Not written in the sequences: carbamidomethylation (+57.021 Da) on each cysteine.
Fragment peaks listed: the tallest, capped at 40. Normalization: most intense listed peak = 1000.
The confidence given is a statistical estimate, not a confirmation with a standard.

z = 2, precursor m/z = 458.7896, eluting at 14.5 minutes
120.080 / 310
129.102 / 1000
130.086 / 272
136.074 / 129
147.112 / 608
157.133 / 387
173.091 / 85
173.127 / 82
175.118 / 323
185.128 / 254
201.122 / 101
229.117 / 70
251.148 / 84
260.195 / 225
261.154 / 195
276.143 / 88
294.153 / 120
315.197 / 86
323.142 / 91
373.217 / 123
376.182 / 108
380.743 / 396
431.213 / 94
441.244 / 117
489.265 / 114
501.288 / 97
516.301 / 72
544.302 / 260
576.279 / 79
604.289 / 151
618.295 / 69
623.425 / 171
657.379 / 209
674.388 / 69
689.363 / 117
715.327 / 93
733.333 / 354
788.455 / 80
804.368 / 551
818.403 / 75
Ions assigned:
147.112	y1 +K
260.195	y2 +L
623.425	y5 +HLI
380.743	y6++ +H
294.153	b3 +GVH
431.213	b4 +H
544.302	b5 +L
657.379	b6 +I
130.086	y1-NH3
276.143	b3-H2O
129.102	a2
516.301	a5
251.148	int HL
501.288	int HHLI
Possible identities:
* GVHHLILK [near certain, 99%]
PTMs: none; Molecular formula: C43H73N13O9; Calculated mass: 915.5654 Da; Precursor mass error: -0.8 ppm; Backbone bonds with an ion: 6 of 7; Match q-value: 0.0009; Protein match: MMS19 nucleotide excision repair protein (mms-19, O76384); Protein positions: 96-103

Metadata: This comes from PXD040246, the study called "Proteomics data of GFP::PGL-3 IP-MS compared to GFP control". organism=Caenorhabditis elegans. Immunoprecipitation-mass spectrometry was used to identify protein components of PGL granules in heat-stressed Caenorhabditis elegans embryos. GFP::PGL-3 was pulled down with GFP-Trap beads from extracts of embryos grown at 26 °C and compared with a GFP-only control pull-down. The digestion used trypsin. The fragmentation method was HCD, and the measurements were made on Orbitrap Exploris 480.